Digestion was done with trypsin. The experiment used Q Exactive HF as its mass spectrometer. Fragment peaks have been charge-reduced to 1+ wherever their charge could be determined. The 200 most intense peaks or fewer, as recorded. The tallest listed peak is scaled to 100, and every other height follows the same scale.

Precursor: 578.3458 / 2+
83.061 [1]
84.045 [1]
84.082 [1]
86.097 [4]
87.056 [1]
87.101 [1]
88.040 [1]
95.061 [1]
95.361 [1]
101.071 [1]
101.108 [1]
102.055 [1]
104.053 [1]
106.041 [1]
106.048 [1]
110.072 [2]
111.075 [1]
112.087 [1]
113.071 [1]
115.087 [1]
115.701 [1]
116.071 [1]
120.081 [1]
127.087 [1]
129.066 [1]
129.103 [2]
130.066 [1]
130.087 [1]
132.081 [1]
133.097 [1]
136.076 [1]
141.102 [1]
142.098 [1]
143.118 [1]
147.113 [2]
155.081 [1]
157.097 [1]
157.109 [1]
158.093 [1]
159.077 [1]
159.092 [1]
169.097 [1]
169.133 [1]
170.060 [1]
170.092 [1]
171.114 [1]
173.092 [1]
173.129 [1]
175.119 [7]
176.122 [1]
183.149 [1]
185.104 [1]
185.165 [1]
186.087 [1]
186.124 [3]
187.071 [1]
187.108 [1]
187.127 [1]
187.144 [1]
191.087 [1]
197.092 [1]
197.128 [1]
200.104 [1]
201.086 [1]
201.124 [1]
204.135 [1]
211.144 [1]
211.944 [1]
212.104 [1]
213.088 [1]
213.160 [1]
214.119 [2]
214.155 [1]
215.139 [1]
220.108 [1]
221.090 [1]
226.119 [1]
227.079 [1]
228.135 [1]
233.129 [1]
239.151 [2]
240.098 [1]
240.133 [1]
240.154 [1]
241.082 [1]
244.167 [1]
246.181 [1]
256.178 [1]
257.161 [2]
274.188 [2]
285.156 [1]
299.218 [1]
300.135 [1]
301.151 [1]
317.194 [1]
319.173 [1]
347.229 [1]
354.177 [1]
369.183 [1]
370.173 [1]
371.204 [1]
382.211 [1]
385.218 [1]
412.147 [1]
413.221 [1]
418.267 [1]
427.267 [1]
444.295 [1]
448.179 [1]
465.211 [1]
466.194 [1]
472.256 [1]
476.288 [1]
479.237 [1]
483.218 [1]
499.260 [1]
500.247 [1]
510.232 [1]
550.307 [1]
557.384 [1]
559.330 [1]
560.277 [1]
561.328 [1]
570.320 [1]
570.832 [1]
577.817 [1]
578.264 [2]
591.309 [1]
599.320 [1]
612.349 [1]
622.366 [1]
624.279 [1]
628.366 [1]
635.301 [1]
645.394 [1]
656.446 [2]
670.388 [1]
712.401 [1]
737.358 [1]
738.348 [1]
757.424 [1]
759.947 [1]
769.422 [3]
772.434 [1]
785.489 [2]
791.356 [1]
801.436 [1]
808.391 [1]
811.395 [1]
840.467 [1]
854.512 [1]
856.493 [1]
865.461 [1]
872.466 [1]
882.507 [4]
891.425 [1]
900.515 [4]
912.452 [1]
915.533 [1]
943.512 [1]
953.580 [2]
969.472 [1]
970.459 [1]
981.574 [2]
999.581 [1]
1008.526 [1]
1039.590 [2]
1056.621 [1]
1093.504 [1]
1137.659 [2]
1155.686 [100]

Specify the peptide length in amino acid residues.
Number of residues: 10.

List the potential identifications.
VRDEVLGIVR
Match confidence: very high, 99%

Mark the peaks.
y1 at 175.119, y2 at 274.188, y4 at 444.295, y6 at 656.446, y7 at 785.489, y8 at 900.515, y9 at 1056.621, b2 at 256.178, b3 at 371.204, b4 at 500.247, b5 at 599.320, b6 at 712.401, b7 at 769.422, b7 2+ at 385.218, b8 at 882.507, b9 at 981.574, y1-H2O at 157.109, y1-NH3 at 158.093, y2-NH3 at 257.161, y4-NH3 at 427.267, y9-NH3 at 1039.590, b2-NH3 at 239.151, b3-NH3 at 354.177, b4-NH3 at 483.218, a4 at 472.256, a8 at 854.512, a9 at 953.580, precursor at 1155.686, E-H2O immonium at 84.045, L/I immonium at 86.097, D immonium at 88.040, E immonium at 102.055, R-NH3 immonium at 112.087, L/I immonium M+1 at 87.101, y1 M+1 at 176.122, b2-NH3 M+1 at 240.154

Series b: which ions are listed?
b2, b3, b4, b5, b6, b7, b8 and b9.

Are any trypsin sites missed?
1 (after R2).

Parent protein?
Phosphomannomutase/phosphoglucomutase (algC, A0ABY3Z534), residues 442 to 451.